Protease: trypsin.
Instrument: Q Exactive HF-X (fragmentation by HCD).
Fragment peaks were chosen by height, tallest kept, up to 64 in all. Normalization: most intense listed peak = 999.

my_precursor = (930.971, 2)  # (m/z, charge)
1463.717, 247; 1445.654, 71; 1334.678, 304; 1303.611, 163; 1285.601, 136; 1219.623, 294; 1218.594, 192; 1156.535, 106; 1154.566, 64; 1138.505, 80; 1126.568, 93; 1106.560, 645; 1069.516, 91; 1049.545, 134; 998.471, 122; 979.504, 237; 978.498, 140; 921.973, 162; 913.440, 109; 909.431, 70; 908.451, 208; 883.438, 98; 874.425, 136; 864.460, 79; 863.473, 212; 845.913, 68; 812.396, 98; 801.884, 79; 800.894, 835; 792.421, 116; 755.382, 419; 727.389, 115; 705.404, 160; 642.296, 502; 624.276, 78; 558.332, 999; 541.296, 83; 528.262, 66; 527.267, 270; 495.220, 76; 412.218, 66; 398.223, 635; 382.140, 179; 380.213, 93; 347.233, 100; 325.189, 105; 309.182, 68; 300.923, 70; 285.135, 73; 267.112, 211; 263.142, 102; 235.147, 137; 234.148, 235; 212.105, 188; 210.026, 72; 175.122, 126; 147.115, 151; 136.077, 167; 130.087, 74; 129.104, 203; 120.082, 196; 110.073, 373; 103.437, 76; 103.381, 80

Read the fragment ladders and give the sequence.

Taking the precursor at m/z 930.971 with its charge of 2+, we get a neutral mass of 1859.927 Da.

y ions: C-terminus first, starting mass water plus a proton (19.018):
y1 147.115: +128.097 = K
y2 234.148: +87.033 = S
y3 347.233: +113.085 = L/I
y5 558.332: +211.099 = a mass that would fit N + P
y6 705.404: +147.072 = F
y8 863.473: +158.069 = a mass that would fit A + S, or G + T
y9 978.498: +115.025 = D
y10 1049.545: +71.047 = A
y11 1106.560: +57.015 = G
y13 1334.678: +228.118 = a mass that would fit D + L/I, or E + V
y14 1463.717: +129.039 = E
How far from the last y ion to MH+? 397.22 = a gap of unknown composition

b series (read from the N-terminus; start 1.007, a proton):
b? 398.223: +397.216 = a gap of unknown composition
b? 527.267: +129.044 = E
b? 642.296: +115.029 = D
b? 755.382: +113.086 = L/I
b? 812.396: +57.014 = G
b? 883.438: +71.042 = A
b? 998.471: +115.033 = D
b? 1069.516: +71.045 = A
b? 1156.535: +87.019 = S
b? 1303.611: +147.076 = F

These steps get as far as <397.216>EDLGADASF<211.099>LSK, leaving the gaps open. Any L could be I.

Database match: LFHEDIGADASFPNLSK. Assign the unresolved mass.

397.216 = LFH (calculated 397.211)
211.099 = PN (calculated 211.096)
The peptide's calculated mass is 1859.905 Da.

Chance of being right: 0.99
Assignments:
mz,ion
110.073,imm H
120.082,imm F
129.104,y1-18
130.087,y1-17
147.115,y1
212.105,internal-PN
234.148,y2
267.112,internal-HE
325.189,internal-PNL
347.233,y3
380.213,b3-18
382.140,internal-HED
398.223,b3
527.267,b4
558.332,y5
642.296,b5
705.404,y6
727.389,a6
755.382,b6
800.894,y15^2
812.396,b7
863.473,y8
874.425,y16^2
883.438,b8
921.973,p-18^2
978.498,y9
998.471,b9
1049.545,y10
1069.516,b10
1106.560,y11
1156.535,b11
1285.601,b12-18
1303.611,b12
1334.678,y13
1463.717,y14